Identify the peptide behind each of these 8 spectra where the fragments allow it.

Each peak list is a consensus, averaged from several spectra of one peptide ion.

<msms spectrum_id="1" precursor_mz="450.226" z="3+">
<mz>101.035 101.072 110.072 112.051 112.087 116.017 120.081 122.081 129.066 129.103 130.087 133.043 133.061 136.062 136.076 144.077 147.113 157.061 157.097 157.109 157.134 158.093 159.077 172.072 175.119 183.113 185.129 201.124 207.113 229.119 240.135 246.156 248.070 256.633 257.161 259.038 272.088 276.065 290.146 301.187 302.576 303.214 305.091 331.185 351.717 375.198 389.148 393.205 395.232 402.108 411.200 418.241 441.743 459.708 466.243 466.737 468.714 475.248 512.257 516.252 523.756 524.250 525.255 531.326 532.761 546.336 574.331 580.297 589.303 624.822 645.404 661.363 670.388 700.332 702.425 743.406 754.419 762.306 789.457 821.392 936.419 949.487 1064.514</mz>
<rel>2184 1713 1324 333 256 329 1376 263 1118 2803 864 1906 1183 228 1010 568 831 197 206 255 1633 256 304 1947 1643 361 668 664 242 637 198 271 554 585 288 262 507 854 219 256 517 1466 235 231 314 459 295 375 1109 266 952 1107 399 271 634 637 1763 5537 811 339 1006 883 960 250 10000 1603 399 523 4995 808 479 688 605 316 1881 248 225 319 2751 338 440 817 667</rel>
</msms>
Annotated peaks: y1 +K = 147.113; y2 +R = 303.214; y3 +D = 418.241; y4 +K = 546.336; y5 +V = 645.404; y6 +G = 702.425; y6^2+ = 351.717; y7 +S = 789.457; y7^2+ = 395.232; y8 +C[+57.0215] = 949.487; y8^2+ = 475.248; y9 +D = 1064.514; y9^2+ = 532.761; y10^2+ +L = 589.303; y10^3+ = 393.205; y11^2+ +A = 624.822; b1 +[+43.0058]-G = 101.035; b2 +A = 172.072; y1-H2O = 129.103; y1-NH3 = 130.087; y8-H2O^2+ = 466.243; y8-NH3^2+ = 466.737; y9-H2O^2+ = 523.756; y9-NH3^2+ = 524.250; y10-H2O^2+ = 580.297; a2 = 144.077; a3 = 257.161; int(GV) = 157.097; int(AL-CO) = 157.134; int(AL) = 185.129; int(LD-CO) = 201.124; int(LD) = 229.119; int(C[+57.0215]S) = 248.070; int(DC[+57.0215]) = 276.065; int(C[+57.0215]SG) = 305.091; int(LDC[+57.0215]) = 389.148; immonium R-NH3 = 112.087; immonium C(cam) = 133.043
Putative IDs:
1. [+43.0058]-GALDC[+57.0215]SGVKDRK [0.99]
Mods: carbamylation on the N-terminus and carbamidomethylation on C5; Formula: C53H93N19O20S; Calculated monoisotopic mass: 1347.6565 Da; Residues the ladder does not order: none

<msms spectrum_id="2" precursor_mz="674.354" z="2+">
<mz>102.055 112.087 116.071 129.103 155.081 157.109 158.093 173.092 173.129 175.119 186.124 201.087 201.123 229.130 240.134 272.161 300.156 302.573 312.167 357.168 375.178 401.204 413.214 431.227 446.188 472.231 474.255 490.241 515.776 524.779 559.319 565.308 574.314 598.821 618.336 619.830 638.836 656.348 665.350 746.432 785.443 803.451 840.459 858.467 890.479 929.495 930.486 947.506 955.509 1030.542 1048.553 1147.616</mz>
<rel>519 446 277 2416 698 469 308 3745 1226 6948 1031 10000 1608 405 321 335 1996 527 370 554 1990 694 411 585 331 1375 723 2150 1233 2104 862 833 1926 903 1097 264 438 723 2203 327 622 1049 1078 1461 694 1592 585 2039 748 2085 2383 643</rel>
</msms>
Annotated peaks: y1 +R = 175.119; y3 +PW[+31.9898] = 490.241; y4 +K = 618.336; y5 +K = 746.432; y6 +G = 803.451; y7 +S = 890.479; y8 +G = 947.506; y8^2+ = 474.255; y9 +T = 1048.553; y9^2+ = 524.779; y10 +V = 1147.616; y10^2+ = 574.314; y11^2+ +E = 638.836; b2 +AE = 201.087; b3 +V = 300.156; b4 +T = 401.204; b9 = 858.467; y1-H2O = 157.109; y1-NH3 = 158.093; y2-H2O = 375.178; y3-H2O = 472.231; y8-H2O = 929.495; y8-NH3 = 930.486; y9-H2O = 1030.542; y9-H2O^2+ = 515.776; y10-H2O^2+ = 565.308; b9-H2O = 840.459; a2 = 173.092; a3 = 272.161; parent-H2O^2+ = 665.350; int(VT-CO) = 173.129; int(GK) = 186.124; int(VT) = 201.123; immonium E = 102.055; immonium R-NH3 = 112.087
Putative IDs:
1. AEVTGSGKKPW[+31.9898]R [0.99]
Mods: dioxidation on W11; Formula: C58H94N18O19; Calculated monoisotopic mass: 1346.6943 Da; Residues the ladder does not order: P10-W11

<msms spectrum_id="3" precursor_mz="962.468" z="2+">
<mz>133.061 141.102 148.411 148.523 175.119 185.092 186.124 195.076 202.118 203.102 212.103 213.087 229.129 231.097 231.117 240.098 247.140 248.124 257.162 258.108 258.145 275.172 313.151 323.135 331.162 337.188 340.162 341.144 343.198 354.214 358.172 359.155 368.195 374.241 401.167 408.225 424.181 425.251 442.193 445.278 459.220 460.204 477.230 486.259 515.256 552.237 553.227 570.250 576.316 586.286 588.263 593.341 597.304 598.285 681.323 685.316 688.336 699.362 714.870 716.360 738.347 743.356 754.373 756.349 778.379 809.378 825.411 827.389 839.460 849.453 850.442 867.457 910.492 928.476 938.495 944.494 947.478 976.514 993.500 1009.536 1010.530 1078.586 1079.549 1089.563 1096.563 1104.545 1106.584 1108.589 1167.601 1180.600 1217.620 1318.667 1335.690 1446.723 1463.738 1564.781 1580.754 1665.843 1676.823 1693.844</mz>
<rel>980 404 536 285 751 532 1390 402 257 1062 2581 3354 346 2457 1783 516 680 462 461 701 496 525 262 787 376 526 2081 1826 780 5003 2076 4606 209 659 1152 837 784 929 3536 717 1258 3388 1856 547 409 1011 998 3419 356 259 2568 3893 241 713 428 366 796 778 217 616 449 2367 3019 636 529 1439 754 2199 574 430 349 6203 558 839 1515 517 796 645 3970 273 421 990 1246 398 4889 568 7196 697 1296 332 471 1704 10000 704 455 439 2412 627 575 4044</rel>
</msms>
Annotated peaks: y1 +N = 133.061; y3 +IP = 343.198; y7 = 743.356; y16 = 1693.844; b2 +TE = 231.097; b3 +Q = 359.155; b4 +T = 460.204; b5 +Q = 588.263; b6 +P = 685.316; b7 +A = 756.349; b8 +A = 827.389; y2-H2O = 212.103; y13-H2O = 1318.667; y14-H2O = 1446.723; b2-H2O = 213.087; b3-H2O = 341.144; b4-H2O = 442.193; b5-H2O = 570.250; b7-H2O = 738.347; b8-H2O = 809.378; b16-H2O = 1676.823; a2 = 203.102; a3 = 331.162; int(PAAP) = 337.188; int(QTQ-H2O) = 340.162; int(QTQ) = 358.172; int(QPAA) = 368.195; int(PTSD) = 401.167; int(PAAPA) = 408.225
Putative IDs:
1. TEQTQPAAPAK[+58.0055]PTSDIPN [0.99]
Mods: carboxymethylation on K11; Formula: C81H130N22O32; Calculated monoisotopic mass: 1922.9221 Da; Residues the ladder does not order: T1-E2, P9-K11, P12-D15, I16-P17

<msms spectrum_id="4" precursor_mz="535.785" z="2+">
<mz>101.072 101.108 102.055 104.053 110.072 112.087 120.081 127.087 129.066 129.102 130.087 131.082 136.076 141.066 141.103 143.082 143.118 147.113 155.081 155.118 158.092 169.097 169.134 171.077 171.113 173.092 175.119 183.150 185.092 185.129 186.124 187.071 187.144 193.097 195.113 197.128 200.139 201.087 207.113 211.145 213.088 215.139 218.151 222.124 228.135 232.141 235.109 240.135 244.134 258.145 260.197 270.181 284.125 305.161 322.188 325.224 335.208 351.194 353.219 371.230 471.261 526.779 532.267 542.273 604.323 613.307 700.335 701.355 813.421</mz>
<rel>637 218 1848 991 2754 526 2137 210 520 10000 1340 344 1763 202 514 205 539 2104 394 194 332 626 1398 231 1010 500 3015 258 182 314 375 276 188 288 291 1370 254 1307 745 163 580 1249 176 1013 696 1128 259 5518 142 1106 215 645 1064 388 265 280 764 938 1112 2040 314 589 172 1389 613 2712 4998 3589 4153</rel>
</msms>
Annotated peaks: y1 +R = 175.119; y2 +F = 322.188; y4 +GY = 542.273; y5 +A = 613.307; y6 +S = 700.335; y7 +I = 813.421; y8^2+ +K = 471.261; b2 +EK = 258.145; b3 +I = 371.230; y1-NH3 = 158.092; y2-NH3 = 305.161; b2-H2O = 240.135; b3-H2O = 353.219; a1 = 102.055; parent-H2O^2+ = 526.779; int(AG-CO) = 101.072; int(AG) = 129.066; immonium K = 101.108; immonium R-NH3 = 112.087; immonium F = 120.081; immonium Y = 136.076
Putative IDs:
1. EKISAGYFR [0.99]
Mods: none; Formula: C49H75N13O14; Calculated monoisotopic mass: 1069.5556 Da; Residues the ladder does not order: G6-Y7

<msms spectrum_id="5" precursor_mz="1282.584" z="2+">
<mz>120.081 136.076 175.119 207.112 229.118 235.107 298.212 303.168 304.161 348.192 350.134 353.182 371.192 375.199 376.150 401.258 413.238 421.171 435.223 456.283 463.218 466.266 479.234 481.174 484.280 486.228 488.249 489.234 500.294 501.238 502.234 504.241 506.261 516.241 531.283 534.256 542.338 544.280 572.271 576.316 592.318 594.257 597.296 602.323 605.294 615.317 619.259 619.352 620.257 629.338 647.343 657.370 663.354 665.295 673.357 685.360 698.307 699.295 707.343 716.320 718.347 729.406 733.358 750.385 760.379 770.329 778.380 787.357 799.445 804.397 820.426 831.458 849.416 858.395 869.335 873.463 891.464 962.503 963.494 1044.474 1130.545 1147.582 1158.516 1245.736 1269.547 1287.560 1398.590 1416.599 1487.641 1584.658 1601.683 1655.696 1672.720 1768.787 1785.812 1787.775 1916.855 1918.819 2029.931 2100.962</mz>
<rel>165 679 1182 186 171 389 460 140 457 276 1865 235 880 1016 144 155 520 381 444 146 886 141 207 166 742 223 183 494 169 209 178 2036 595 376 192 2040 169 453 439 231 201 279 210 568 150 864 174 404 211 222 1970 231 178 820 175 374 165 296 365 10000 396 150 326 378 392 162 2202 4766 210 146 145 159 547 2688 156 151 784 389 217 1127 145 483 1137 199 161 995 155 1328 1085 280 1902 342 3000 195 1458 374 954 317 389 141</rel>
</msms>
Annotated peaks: y1 +R = 175.119; y2 +E = 304.161; y3 +A = 375.199; y4 +E = 504.241; y6 +PD = 716.320; y7 +A = 787.357; y8 +A = 858.395; y9 +W = 1044.474; y10 +N = 1158.516; y11 +E = 1287.560; y12 +E = 1416.599; y13 +A = 1487.641; b2 +YA = 235.107; b3 +D = 350.134; b4 +L = 463.218; b5 +A = 534.256; b6 +L = 647.343; b7 +M = 778.380; b8 +I = 891.464; b9 +A = 962.503; y4-H2O = 486.228; y6-H2O = 698.307; y6-NH3 = 699.295; y7-NH3 = 770.329; y11-H2O = 1269.547; y12-H2O = 1398.590; y14-H2O = 1584.658; y15-H2O = 1655.696; y16-H2O = 1768.787; b5-H2O = 516.241; b11-H2O = 1130.545; a2 = 207.112; a4 = 435.223; a5 = 506.261; a6 = 619.352; a7 = 750.385; int(DL) = 229.118; int(LAL) = 298.212; int(ADLA) = 371.192; int(DLAL) = 413.238; immonium Y = 136.076; b9 iso1 = 963.494
Putative IDs:
1. YADLALMIAN[+0.9840]AEENWAAPDEAER [0.99]
Mods: deamidation on N10; Formula: C111H166N28O40S; Calculated monoisotopic mass: 2563.1537 Da; Residues the ladder does not order: Y1-A2, P18-D19

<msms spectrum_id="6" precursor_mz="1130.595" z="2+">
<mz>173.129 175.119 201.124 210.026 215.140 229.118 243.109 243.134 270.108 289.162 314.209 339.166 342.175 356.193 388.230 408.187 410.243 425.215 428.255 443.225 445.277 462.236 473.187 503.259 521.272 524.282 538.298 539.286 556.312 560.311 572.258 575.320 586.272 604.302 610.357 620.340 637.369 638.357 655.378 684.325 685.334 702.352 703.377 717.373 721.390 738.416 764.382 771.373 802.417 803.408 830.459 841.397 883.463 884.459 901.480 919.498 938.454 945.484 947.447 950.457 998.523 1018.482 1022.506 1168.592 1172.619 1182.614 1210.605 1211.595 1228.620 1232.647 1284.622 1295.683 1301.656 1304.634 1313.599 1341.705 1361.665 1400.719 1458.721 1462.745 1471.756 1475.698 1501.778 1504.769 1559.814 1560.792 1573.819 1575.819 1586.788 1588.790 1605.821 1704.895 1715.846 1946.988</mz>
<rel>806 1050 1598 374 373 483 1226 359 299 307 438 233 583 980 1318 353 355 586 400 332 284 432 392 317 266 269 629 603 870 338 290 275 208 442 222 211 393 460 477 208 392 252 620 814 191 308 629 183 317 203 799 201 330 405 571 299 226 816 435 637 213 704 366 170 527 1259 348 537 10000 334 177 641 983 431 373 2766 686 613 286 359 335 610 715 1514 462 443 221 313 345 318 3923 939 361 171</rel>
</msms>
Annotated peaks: y1 +R = 175.119; y2 +N = 289.162; y3 +V = 388.230; y4 +D = 503.259; y5 +T = 604.302; y6 +V = 703.377; y8 +S[+27.9949]E = 947.447; y9 +A = 1018.482; y11 +PI = 1228.620; y12 +L = 1341.705; y13 +Y = 1504.769; y14 +T = 1605.821; y14^2+ = 803.408; y15 +V = 1704.895; y17 +NQ = 1946.988; b2 +TV = 201.124; b3 +I = 314.209; b4 +N = 428.255; b5 +Q = 556.312; b6 +V = 655.378; b8 +TY = 919.498; y11-H2O = 1210.605; y11-NH3 = 1211.595; y14-NH3 = 1588.790; b4-H2O = 410.243; b5-H2O = 538.298; b5-NH3 = 539.286; b6-H2O = 637.369; b6-NH3 = 638.357; b7-H2O = 738.416; b8-H2O = 901.480; a2 = 173.129; int(EV) = 229.118; int(NQ) = 243.109; int(NQV) = 342.175; int(INQ) = 356.193; int(NQVT) = 443.225
Putative IDs:
1. TVINQVTYLPIAS[+27.9949]EVTDVNR [0.99]
Mods: formylation on S13; Formula: C99H162N26O34; Calculated monoisotopic mass: 2259.1747 Da; Residues the ladder does not order: T1-V2, P10-I11, S13-E14

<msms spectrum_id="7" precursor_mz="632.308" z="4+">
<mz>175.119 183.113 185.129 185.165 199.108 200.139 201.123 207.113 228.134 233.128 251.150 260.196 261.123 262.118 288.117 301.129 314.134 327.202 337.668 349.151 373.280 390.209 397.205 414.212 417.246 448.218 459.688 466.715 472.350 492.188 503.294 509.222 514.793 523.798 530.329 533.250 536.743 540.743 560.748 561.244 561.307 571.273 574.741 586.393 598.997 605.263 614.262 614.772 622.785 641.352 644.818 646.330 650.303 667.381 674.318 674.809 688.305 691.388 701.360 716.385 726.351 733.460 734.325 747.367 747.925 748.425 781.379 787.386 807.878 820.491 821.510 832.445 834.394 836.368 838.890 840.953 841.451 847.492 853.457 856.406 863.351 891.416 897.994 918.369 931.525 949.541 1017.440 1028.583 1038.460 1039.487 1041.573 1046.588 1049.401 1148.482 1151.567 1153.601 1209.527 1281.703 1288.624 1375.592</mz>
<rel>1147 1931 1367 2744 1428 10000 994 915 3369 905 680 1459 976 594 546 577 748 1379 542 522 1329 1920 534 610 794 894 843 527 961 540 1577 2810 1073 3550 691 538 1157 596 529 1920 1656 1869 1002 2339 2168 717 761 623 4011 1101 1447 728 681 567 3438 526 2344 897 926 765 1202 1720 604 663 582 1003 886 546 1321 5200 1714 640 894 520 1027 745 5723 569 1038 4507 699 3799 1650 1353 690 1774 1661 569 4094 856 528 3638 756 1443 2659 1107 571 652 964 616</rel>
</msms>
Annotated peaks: y2 +LK = 260.196; y3 +L = 373.280; y4 +V = 472.350; y5 +N = 586.393; y6 +F = 733.460; y7 +S = 820.491; y8 +E = 949.541; y9 +P = 1046.588; y9^2+ = 523.798; b2 +NI = 228.134; b3 +V = 327.202; y8-H2O = 931.525; y9-H2O = 1028.583; y9-H2O^2+ = 514.793; a2 = 200.139; int(PES) = 314.134; int(SFN) = 349.151; int(SFNV) = 448.218; int(PESFNV) = 674.318
Putative IDs:
1. NIVDGNHQM[+57.0215]EPGMPESFNVLLK [0.35]
2. NIVDGNH[+57.0215]QMEPGMPESFNVLLK [0.25]
3. NIVDGNHQMEPGM[+57.0215]PESFNVLLK [0.25]
4. none of these [0.15]
The doubt is over which residue is modified.

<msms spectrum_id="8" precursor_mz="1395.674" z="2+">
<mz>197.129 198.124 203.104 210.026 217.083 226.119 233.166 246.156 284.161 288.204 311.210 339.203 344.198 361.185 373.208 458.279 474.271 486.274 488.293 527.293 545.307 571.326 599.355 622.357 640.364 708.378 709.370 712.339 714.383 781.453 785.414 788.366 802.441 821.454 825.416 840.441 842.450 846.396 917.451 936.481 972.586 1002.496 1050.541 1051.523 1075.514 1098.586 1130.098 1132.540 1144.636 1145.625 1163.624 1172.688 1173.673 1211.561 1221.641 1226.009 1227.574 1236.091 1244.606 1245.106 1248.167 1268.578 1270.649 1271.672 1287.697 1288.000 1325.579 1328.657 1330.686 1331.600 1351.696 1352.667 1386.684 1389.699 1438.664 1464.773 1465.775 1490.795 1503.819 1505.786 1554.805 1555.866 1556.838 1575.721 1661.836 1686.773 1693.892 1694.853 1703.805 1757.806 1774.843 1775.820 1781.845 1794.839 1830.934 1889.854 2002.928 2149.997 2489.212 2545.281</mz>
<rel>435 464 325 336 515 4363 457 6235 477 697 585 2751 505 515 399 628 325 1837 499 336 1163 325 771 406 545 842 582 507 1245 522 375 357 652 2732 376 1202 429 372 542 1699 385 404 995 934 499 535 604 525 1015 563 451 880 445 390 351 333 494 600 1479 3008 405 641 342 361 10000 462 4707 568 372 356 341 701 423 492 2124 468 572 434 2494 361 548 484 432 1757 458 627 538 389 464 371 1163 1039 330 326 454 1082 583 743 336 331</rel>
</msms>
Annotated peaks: y2 +AR = 246.156; y3 +D = 361.185; y4 +L = 474.271; y5 +A = 545.307; y6 +Y = 708.378; y7 +L = 821.454; y8 +D = 936.481; y9 +D = 1051.523; y10 +C[+57.0215] = 1211.561; y11 +G = 1268.578; y12 +G = 1325.579; y13 +I = 1438.664; y14 +H = 1575.721; y14^2+ = 788.366; y15 +Q = 1703.805; y16 +A = 1774.843; y17 +D = 1889.854; y18 +I = 2002.928; y20^2+ +IF[+0.9840] = 1132.540; y22 +PQ = 2489.212; y22^2+ = 1245.106; b2 +TT = 203.104; b5 +VPQ = 527.293; b6 +I = 640.364; b12 = 1352.667; b13 +I = 1465.775; y15-NH3 = 1686.773; y16-NH3 = 1757.806; y22-H2O^2+ = 1236.091; b3-H2O = 284.161; b6-H2O = 622.357; b14-NH3 = 1505.786; parent-H2O^2+ = 1386.684; int(VP) = 197.129; int(PQ-CO) = 198.124; int(PQ) = 226.119; int(PQI) = 339.203; y6 iso1 = 709.370; y16 iso1 = 1775.820
Putative IDs:
1. TTVPQIF[+0.9840]IDAQHIGGC[+57.0215]DDLYALDAR [0.99]
Mods: deamidation on F7 and carbamidomethylation on C16; Formula: C122H188N32O41S; Calculated monoisotopic mass: 2789.3330 Da; Residues the ladder does not order: P4-Q5, A24-R25

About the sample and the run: The sample was sourced from Escherichia coli. Fragmented using HCD.